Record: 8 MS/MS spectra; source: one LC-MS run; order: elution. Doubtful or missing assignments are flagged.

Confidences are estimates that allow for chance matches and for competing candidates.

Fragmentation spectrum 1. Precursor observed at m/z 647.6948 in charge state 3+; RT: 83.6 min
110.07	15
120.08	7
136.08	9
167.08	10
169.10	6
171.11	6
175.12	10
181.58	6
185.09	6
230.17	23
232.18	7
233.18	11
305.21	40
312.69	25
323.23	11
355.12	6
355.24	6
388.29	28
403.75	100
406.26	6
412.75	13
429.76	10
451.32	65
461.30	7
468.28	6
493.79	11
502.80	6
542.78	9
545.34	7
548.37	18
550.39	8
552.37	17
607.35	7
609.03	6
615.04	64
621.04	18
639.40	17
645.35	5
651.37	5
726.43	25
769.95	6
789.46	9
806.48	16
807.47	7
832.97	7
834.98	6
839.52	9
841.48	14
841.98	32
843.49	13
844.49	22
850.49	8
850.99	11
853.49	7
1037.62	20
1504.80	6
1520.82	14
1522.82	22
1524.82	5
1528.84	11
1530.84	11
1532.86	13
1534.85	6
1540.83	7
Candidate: [TMTpro]-YRLS[Phospho]PTLSSTK[TMTpro] (98%)
Chemical formula: C71[13C]14H144N17[15N]4O27P; Intensity explained: 46%; Observed mass: 1940.063 Da
Interpreted peaks:
110.07	15 "unassigned"
120.08	7 "unassigned"
136.08	9 "imm Y"
167.08	10 "unassigned"
169.10	6 "unassigned"
171.11	6 "unassigned"
175.12	10 "unassigned"
181.58	6 "unassigned"
185.09	6 "unassigned"
230.17	23 "unassigned"
232.18	7 "unassigned"
233.18	11 "unassigned"
305.21	40 "intact tag"
312.69	25 "b2^2+"
323.23	11 "unassigned"
355.12	6 "unassigned"
355.24	6 "unassigned"
388.29	28 "unassigned"
403.75	100 "b4-98^2+"
406.26	6 "unassigned"
412.75	13 "unassigned"
429.76	10 "unassigned"
451.32	65 "y1"
461.30	7 "unassigned"
468.28	6 "b1"
493.79	11 "unassigned"
502.80	6 "b6-98^2+"
542.78	9 "b6-18^2+"
545.34	7 "unassigned"
548.37	18 "unassigned"
550.39	8 "unassigned"
552.37	17 "y2"
607.35	7 "b2-17"
609.03	6 "unassigned"
615.04	64 "precursor-98^3+"
621.04	18 "unassigned"
639.40	17 "y3"
645.35	5 "unassigned"
651.37	5 "unassigned"
726.43	25 "y4"
769.95	6 "unassigned"
789.46	9 "unassigned"
806.48	16 "b4-98"
807.47	7 "unassigned"
832.97	7 "unassigned"
834.98	6 "unassigned"
839.52	9 "y5"
841.48	14 "unassigned"
841.98	32 "unassigned"
843.49	13 "unassigned"
844.49	22 "unassigned"
850.49	8 "unassigned"
850.99	11 "unassigned"
853.49	7 "unassigned"
1037.62	20 "y7"
1504.80	6 "unassigned"
1520.82	14 "unassigned"
1522.82	22 "unassigned"
1524.82	5 "unassigned"
1528.84	11 "unassigned"
1530.84	11 "unassigned"
1532.86	13 "unassigned"
1534.85	6 "unassigned"
1540.83	7 "unassigned"

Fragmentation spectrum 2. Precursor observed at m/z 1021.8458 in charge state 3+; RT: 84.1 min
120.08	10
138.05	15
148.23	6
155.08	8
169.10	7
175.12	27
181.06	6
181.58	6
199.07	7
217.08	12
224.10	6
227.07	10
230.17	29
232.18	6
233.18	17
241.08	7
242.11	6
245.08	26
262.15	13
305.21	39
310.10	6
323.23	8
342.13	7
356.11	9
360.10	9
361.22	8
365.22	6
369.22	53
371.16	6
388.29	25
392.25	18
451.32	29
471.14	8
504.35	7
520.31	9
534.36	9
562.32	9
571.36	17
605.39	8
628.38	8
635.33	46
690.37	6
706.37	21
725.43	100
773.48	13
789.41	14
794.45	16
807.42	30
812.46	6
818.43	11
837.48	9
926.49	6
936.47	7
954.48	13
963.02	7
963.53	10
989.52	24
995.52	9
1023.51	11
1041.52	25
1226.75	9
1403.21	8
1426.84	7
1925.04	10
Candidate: [TMTpro]-SQDATFSPGSEQAEK[TMTpro]S[Phospho]PGPIVSR (99%)
Chemical formula: C116[13C]14H210N31[15N]4O47P; Intensity explained: 57%; Observed mass: 3062.516 Da
Interpreted peaks:
120.08	10 "imm F"
138.05	15 "unassigned"
148.23	6 "unassigned"
155.08	8 "internal PG"
169.10	7 "unassigned"
175.12	27 "y1"
181.06	6 "unassigned"
181.58	6 "unassigned"
199.07	7 "internal SE-18"
217.08	12 "internal SE"
224.10	6 "internal SPG-18"
227.07	10 "unassigned"
230.17	29 "unassigned"
232.18	6 "unassigned"
233.18	17 "unassigned"
241.08	7 "unassigned"
242.11	6 "internal SPG"
245.08	26 "unassigned"
262.15	13 "y2"
305.21	39 "intact tag"
310.10	6 "unassigned"
323.23	8 "unassigned"
342.13	7 "unassigned"
356.11	9 "unassigned"
360.10	9 "unassigned"
361.22	8 "y3"
365.22	6 "internal PGPI"
369.22	53 "unassigned"
371.16	6 "internal PGSE"
388.29	25 "unassigned"
392.25	18 "b1"
451.32	29 "unassigned"
471.14	8 "unassigned"
504.35	7 "unassigned"
520.31	9 "b2"
534.36	9 "unassigned"
562.32	9 "unassigned"
571.36	17 "y5"
605.39	8 "unassigned"
628.38	8 "y6"
635.33	46 "b3"
690.37	6 "unassigned"
706.37	21 "b4"
725.43	100 "y7"
773.48	13 "unassigned"
789.41	14 "b5-18"
794.45	16 "y8-98"
807.42	30 "b5"
812.46	6 "unassigned"
818.43	11 "unassigned"
837.48	9 "unassigned"
926.49	6 "a6"
936.47	7 "b6-18"
954.48	13 "b6"
963.02	7 "y16-98^2+"
963.53	10 "y16-98^2+ isotope"
989.52	24 "unassigned"
995.52	9 "unassigned"
1023.51	11 "b7-18"
1041.52	25 "b7"
1226.75	9 "y9-98"
1403.21	8 "unassigned"
1426.84	7 "y11-98"
1925.04	10 "y16-98"

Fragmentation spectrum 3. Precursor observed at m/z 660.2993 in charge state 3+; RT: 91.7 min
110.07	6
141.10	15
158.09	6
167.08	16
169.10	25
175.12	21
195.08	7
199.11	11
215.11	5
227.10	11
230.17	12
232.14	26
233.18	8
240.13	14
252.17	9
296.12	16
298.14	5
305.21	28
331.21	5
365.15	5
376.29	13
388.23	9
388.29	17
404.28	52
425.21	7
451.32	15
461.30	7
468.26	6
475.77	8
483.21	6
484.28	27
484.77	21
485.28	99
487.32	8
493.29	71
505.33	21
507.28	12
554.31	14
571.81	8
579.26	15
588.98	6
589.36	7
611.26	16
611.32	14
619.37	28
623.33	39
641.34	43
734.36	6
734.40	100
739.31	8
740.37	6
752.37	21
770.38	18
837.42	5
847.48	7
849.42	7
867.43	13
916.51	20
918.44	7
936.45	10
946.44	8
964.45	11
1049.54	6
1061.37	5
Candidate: [TMTpro]-VTNDIS[Phospho]PESS[Phospho]PGVGR (98%)
Chemical formula: C70[13C]7H130N20[15N]2O34P2; Intensity explained: 53%; Observed mass: 1977.876 Da
Interpreted peaks:
110.07	6 "unassigned"
141.10	15 "unassigned"
158.09	6 "y1-17"
167.08	16 "unassigned"
169.10	25 "unassigned"
175.12	21 "y1"
195.08	7 "unassigned"
199.11	11 "internal PE-28"
215.11	5 "y2-17"
227.10	11 "internal PE"
230.17	12 "unassigned"
232.14	26 "y2"
233.18	8 "unassigned"
240.13	14 "unassigned"
252.17	9 "unassigned"
296.12	16 "unassigned"
298.14	5 "unassigned"
305.21	28 "intact tag"
331.21	5 "y3"
365.15	5 "unassigned"
376.29	13 "a1"
388.23	9 "y4"
388.29	17 "unassigned"
404.28	52 "b1"
425.21	7 "unassigned"
451.32	15 "unassigned"
461.30	7 "unassigned"
468.26	6 "y5-17"
475.77	8 "unassigned"
483.21	6 "y9^2+"
484.28	27 "unassigned"
484.77	21 "unassigned"
485.28	99 "y5"
487.32	8 "b2-18"
493.29	71 "unassigned"
505.33	21 "b2"
507.28	12 "unassigned"
554.31	14 "y6-98"
571.81	8 "unassigned"
579.26	15 "unassigned"
588.98	6 "unassigned"
589.36	7 "unassigned"
611.26	16 "unassigned"
611.32	14 "unassigned"
619.37	28 "b3"
623.33	39 "unassigned"
641.34	43 "y7-98"
734.36	6 "unassigned"
734.40	100 "b4"
739.31	8 "y7"
740.37	6 "unassigned"
752.37	21 "unassigned"
770.38	18 "y8-98"
837.42	5 "unassigned"
847.48	7 "b5"
849.42	7 "unassigned"
867.43	13 "y9-98"
916.51	20 "b6-98"
918.44	7 "unassigned"
936.45	10 "unassigned"
946.44	8 "unassigned"
964.45	11 "unassigned"
1049.54	6 "unassigned"
1061.37	5 "unassigned"

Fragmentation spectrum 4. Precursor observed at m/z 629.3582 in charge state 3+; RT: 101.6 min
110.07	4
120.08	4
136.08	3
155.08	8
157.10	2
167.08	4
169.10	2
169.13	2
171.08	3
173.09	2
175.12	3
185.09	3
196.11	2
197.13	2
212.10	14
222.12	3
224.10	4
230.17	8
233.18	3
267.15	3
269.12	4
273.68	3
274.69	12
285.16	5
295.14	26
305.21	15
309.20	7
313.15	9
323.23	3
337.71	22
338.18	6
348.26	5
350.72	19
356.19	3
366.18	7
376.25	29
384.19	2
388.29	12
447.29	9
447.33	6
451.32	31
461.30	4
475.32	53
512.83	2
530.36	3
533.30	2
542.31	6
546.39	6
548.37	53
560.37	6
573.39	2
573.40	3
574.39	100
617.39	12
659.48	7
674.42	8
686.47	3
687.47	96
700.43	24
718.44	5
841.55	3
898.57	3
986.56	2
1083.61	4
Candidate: [TMTpro]-AVVLPGGTATS[Phospho]PK[TMTpro] (99%)
Chemical formula: C69[13C]14H143N16[15N]4O26P; Intensity explained: 67%; Observed mass: 1885.053 Da
Interpreted peaks:
110.07	4 "unassigned"
120.08	4 "unassigned"
136.08	3 "unassigned"
155.08	8 "internal PG"
157.10	2 "unassigned"
167.08	4 "unassigned"
169.10	2 "unassigned"
169.13	2 "unassigned"
171.08	3 "unassigned"
173.09	2 "internal TA"
175.12	3 "unassigned"
185.09	3 "unassigned"
196.11	2 "unassigned"
197.13	2 "unassigned"
212.10	14 "internal PGG"
222.12	3 "unassigned"
224.10	4 "unassigned"
230.17	8 "unassigned"
233.18	3 "unassigned"
267.15	3 "unassigned"
269.12	4 "unassigned"
273.68	3 "unassigned"
274.69	12 "y2^2+"
285.16	5 "unassigned"
295.14	26 "unassigned"
305.21	15 "intact tag"
309.20	7 "y3-98^2+"
313.15	9 "internal PGGT"
323.23	3 "unassigned"
337.71	22 "unassigned"
338.18	6 "unassigned"
348.26	5 "a1"
350.72	19 "unassigned"
356.19	3 "unassigned"
366.18	7 "unassigned"
376.25	29 "b1"
384.19	2 "internal PGGTA"
388.29	12 "unassigned"
447.29	9 "unassigned"
447.33	6 "a2"
451.32	31 "y1"
461.30	4 "unassigned"
475.32	53 "b2"
512.83	2 "unassigned"
530.36	3 "y2-18"
533.30	2 "unassigned"
542.31	6 "unassigned"
546.39	6 "a3"
548.37	53 "y2"
560.37	6 "unassigned"
573.39	2 "unassigned"
573.40	3 "unassigned"
574.39	100 "b3"
617.39	12 "y3-98"
659.48	7 "a4"
674.42	8 "unassigned"
686.47	3 "unassigned"
687.47	96 "b4"
700.43	24 "unassigned"
718.44	5 "y4-98"
841.55	3 "b6"
898.57	3 "b7"
986.56	2 "unassigned"
1083.61	4 "unassigned"

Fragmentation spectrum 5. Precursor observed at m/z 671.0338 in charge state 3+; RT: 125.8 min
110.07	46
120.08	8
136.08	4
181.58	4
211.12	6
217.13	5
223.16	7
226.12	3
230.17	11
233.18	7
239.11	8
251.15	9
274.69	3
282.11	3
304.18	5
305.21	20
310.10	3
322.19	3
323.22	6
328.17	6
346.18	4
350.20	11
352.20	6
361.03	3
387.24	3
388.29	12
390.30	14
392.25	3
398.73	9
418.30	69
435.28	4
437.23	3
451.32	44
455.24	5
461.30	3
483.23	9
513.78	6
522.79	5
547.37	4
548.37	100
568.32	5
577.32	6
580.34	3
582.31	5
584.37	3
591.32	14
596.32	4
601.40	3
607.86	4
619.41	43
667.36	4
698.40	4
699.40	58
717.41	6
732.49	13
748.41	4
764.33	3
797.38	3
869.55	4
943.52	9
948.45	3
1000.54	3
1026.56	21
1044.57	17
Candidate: [TMTpro]-LPS[Phospho]DPFTHLAPK[TMTpro] (99%)
Chemical formula: C78[13C]14H146N17[15N]4O26P; Intensity explained: 76%; Observed mass: 2010.080 Da
Interpreted peaks:
110.07	46 "imm H"
120.08	8 "imm F"
136.08	4 "unassigned"
181.58	4 "unassigned"
211.12	6 "internal TH-28"
217.13	5 "unassigned"
223.16	7 "internal HL-28"
226.12	3 "unassigned"
230.17	11 "unassigned"
233.18	7 "unassigned"
239.11	8 "internal TH"
251.15	9 "internal HL"
274.69	3 "y2^2+"
282.11	3 "unassigned"
304.18	5 "unassigned"
305.21	20 "intact tag"
310.10	3 "unassigned"
322.19	3 "internal HLA"
323.22	6 "unassigned"
328.17	6 "internal PFT-18"
346.18	4 "internal PFT"
350.20	11 "unassigned"
352.20	6 "internal THL"
361.03	3 "unassigned"
387.24	3 "unassigned"
388.29	12 "unassigned"
390.30	14 "a1"
392.25	3 "unassigned"
398.73	9 "unassigned"
418.30	69 "b1"
435.28	4 "y5^2+"
437.23	3 "unassigned"
451.32	44 "y1"
455.24	5 "unassigned"
461.30	3 "unassigned"
483.23	9 "internal PFTH"
513.78	6 "unassigned"
522.79	5 "unassigned"
547.37	4 "unassigned"
548.37	100 "y2"
568.32	5 "unassigned"
577.32	6 "unassigned"
580.34	3 "unassigned"
582.31	5 "unassigned"
584.37	3 "b3-98"
591.32	14 "b8-98^2+"
596.32	4 "internal PFTHL"
601.40	3 "y3-18"
607.86	4 "y8^2+"
619.41	43 "y3"
667.36	4 "internal PFTHLA"
698.40	4 "unassigned"
699.40	58 "b4-98"
717.41	6 "unassigned"
732.49	13 "y4"
748.41	4 "y11-98^2+"
764.33	3 "unassigned"
797.38	3 "b4"
869.55	4 "y5"
943.52	9 "b6-98"
948.45	3 "unassigned"
1000.54	3 "unassigned"
1026.56	21 "unassigned"
1044.57	17 "b7-98"

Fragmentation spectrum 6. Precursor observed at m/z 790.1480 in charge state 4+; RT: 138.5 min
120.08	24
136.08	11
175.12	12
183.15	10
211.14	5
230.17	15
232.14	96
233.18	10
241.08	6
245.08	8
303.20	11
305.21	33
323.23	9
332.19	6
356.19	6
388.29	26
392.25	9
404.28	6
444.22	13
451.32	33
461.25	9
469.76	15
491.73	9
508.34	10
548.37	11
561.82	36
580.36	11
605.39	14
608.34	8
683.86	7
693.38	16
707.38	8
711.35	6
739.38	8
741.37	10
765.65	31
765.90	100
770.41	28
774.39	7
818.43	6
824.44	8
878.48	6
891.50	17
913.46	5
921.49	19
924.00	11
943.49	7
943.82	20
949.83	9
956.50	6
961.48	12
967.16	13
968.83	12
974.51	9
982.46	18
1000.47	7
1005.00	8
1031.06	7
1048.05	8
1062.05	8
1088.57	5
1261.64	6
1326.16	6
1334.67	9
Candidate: [TMTpro]-SFS[Phospho]MQDLTLIRDEDALPLQRPDGR (90%)
Chemical formula: C126[13C]7H219N36[15N]2O46PS; Intensity explained: 59%; Observed mass: 3156.563 Da
Interpreted peaks:
120.08	24 "imm F"
136.08	11 "unassigned"
175.12	12 "y1"
183.15	10 "internal LP-28"
211.14	5 "internal LP"
230.17	15 "unassigned"
232.14	96 "y2"
233.18	10 "unassigned"
241.08	6 "unassigned"
245.08	8 "internal DE"
303.20	11 "unassigned"
305.21	33 "intact tag"
323.23	9 "unassigned"
332.19	6 "unassigned"
356.19	6 "unassigned"
388.29	26 "unassigned"
392.25	9 "b1"
404.28	6 "unassigned"
444.22	13 "y4"
451.32	33 "unassigned"
461.25	9 "y8-17^2+"
469.76	15 "y8^2+"
491.73	9 "unassigned"
508.34	10 "unassigned"
548.37	11 "unassigned"
561.82	36 "y10^2+"
580.36	11 "unassigned"
605.39	14 "unassigned"
608.34	8 "b3-98"
683.86	7 "y12^2+"
693.38	16 "y18^3+"
707.38	8 "internal PLQRPD"
711.35	6 "y6-17"
739.38	8 "b4-98"
741.37	10 "y13^2+"
765.65	31 "precursor-98^4+"
765.90	100 "precursor-98^4+ isotope"
770.41	28 "unassigned"
774.39	7 "unassigned"
818.43	6 "unassigned"
824.44	8 "y7-17"
878.48	6 "unassigned"
891.50	17 "unassigned"
913.46	5 "unassigned"
921.49	19 "y8-17"
924.00	11 "y16-17^2+"
943.49	7 "unassigned"
943.82	20 "unassigned"
949.83	9 "unassigned"
956.50	6 "unassigned"
961.48	12 "unassigned"
967.16	13 "unassigned"
968.83	12 "unassigned"
974.51	9 "y17-17^2+"
982.46	18 "b6-98"
1000.47	7 "unassigned"
1005.00	8 "b15-98^2+"
1031.06	7 "y18-17^2+"
1048.05	8 "unassigned"
1062.05	8 "unassigned"
1088.57	5 "y19-17^2+"
1261.64	6 "unassigned"
1326.16	6 "unassigned"
1334.67	9 "unassigned"

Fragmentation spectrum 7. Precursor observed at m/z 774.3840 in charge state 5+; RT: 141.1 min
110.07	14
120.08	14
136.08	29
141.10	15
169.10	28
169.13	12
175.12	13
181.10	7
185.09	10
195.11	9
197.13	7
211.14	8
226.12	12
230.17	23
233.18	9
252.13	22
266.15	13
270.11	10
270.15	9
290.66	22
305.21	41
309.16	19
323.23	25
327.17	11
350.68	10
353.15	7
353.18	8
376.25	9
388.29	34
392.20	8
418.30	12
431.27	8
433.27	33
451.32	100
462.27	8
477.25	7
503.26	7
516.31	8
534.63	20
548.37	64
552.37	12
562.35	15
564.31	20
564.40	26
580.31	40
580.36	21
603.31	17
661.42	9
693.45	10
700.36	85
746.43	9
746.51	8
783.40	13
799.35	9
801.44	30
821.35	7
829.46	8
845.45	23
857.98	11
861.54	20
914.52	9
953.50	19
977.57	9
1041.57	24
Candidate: [TMTpro]-GAM[Oxidation]PPAPVPAGTPAPPGPATMM[Oxidation]PDGTLGLT[Phospho]PPTTER (45%) / [TMTpro]-GAM[Oxidation]PPAPVPAGTPAPPGPATM[Oxidation]MPDGTLGLT[Phospho]PPTTER (40%)
The fragments leave the site open.
Observed mass: 3866.884 Da
Interpreted peaks for the first candidate:
110.07	14 "unassigned"
120.08	14 "unassigned"
136.08	29 "unassigned"
141.10	15 "unassigned"
169.10	28 "unassigned"
169.13	12 "unassigned"
175.12	13 "y1"
181.10	7 "unassigned"
185.09	10 "unassigned"
195.11	9 "unassigned"
197.13	7 "unassigned"
211.14	8 "unassigned"
226.12	12 "internal PAG"
230.17	23 "unassigned"
233.18	9 "unassigned"
252.13	22 "internal PPG"
266.15	13 "internal PPA"
270.11	10 "internal PDG"
270.15	9 "internal TPA"
290.66	22 "unassigned"
305.21	41 "intact tag"
309.16	19 "unassigned"
323.23	25 "unassigned"
327.17	11 "internal PAGT"
350.68	10 "y6^2+"
353.15	7 "unassigned"
353.18	8 "unassigned"
376.25	9 "unassigned"
388.29	34 "unassigned"
392.20	8 "y7-98^2+"
418.30	12 "unassigned"
431.27	8 "unassigned"
433.27	33 "b2"
451.32	100 "unassigned"
462.27	8 "internal PPAPV"
477.25	7 "unassigned"
503.26	7 "unassigned"
516.31	8 "b3-64"
534.63	20 "unassigned"
548.37	64 "unassigned"
552.37	12 "unassigned"
562.35	15 "unassigned"
564.31	20 "unassigned"
564.40	26 "unassigned"
580.31	40 "b3"
580.36	21 "unassigned"
603.31	17 "y5"
661.42	9 "unassigned"
693.45	10 "unassigned"
700.36	85 "y6"
746.43	9 "unassigned"
746.51	8 "unassigned"
783.40	13 "y7-98"
799.35	9 "unassigned"
801.44	30 "unassigned"
821.35	7 "unassigned"
829.46	8 "unassigned"
845.45	23 "b6"
857.98	11 "unassigned"
861.54	20 "unassigned"
914.52	9 "unassigned"
953.50	19 "y9-98"
977.57	9 "b8-64"
1041.57	24 "b8"

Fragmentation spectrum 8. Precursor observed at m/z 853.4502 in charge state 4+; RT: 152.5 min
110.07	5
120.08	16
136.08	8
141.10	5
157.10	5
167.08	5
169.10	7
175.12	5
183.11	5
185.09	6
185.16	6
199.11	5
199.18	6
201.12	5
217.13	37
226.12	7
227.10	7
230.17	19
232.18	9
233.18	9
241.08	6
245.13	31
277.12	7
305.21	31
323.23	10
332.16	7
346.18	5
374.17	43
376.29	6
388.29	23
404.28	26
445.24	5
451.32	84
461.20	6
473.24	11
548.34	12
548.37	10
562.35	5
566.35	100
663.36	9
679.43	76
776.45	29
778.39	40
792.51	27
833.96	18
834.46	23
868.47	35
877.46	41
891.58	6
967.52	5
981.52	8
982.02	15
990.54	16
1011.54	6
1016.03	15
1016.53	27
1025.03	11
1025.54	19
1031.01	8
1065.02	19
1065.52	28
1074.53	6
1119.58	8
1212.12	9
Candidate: [TMTpro]-VSGDDVIEK[TMTpro]DS[Phospho]PESPFEVIIDK[TMTpro] (95%)
Chemical formula: C130[13C]21H244N27[15N]6O52P; Intensity explained: 79%; Observed mass: 3409.772 Da
Interpreted peaks:
110.07	5 "unassigned"
120.08	16 "imm F"
136.08	8 "unassigned"
141.10	5 "unassigned"
157.10	5 "internal SP-28"
167.08	5 "internal SP-18"
169.10	7 "unassigned"
175.12	5 "unassigned"
183.11	5 "unassigned"
185.09	6 "internal SP"
185.16	6 "unassigned"
199.11	5 "internal PE-28"
199.18	6 "unassigned"
201.12	5 "unassigned"
217.13	37 "internal PF-28"
226.12	7 "unassigned"
227.10	7 "internal PE"
230.17	19 "unassigned"
232.18	9 "unassigned"
233.18	9 "unassigned"
241.08	6 "unassigned"
245.13	31 "internal PF"
277.12	7 "internal FE"
305.21	31 "intact tag"
323.23	10 "unassigned"
332.16	7 "internal SPF"
346.18	5 "unassigned"
374.17	43 "internal PFE"
376.29	6 "a1"
388.29	23 "unassigned"
404.28	26 "b1"
445.24	5 "unassigned"
451.32	84 "y1"
461.20	6 "internal ESPF"
473.24	11 "internal PFEV"
548.34	12 "b3"
548.37	10 "unassigned"
562.35	5 "internal EK[TMTpro]"
566.35	100 "y2"
663.36	9 "b4"
679.43	76 "y3"
776.45	29 "b9^2+"
778.39	40 "b5"
792.51	27 "y4"
833.96	18 "b10^2+"
834.46	23 "b10^2+ isotope"
868.47	35 "b11-98^2+"
877.46	41 "b6"
891.58	6 "y5"
967.52	5 "unassigned"
981.52	8 "b13-98^2+"
982.02	15 "b13-98^2+ isotope"
990.54	16 "b7"
1011.54	6 "unassigned"
1016.03	15 "unassigned"
1016.53	27 "unassigned"
1025.03	11 "b14-98^2+"
1025.54	19 "b14-98^2+ isotope"
1031.01	8 "unassigned"
1065.02	19 "b14-18^2+"
1065.52	28 "b14-17^2+"
1074.53	6 "unassigned"
1119.58	8 "b8"
1212.12	9 "unassigned"

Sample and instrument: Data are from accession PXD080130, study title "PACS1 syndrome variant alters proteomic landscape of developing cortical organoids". Organism of origin: Homo sapiens. Digestion enzyme: trypsin. Instrument and fragmentation method: Orbitrap Fusion Lumos, HCD.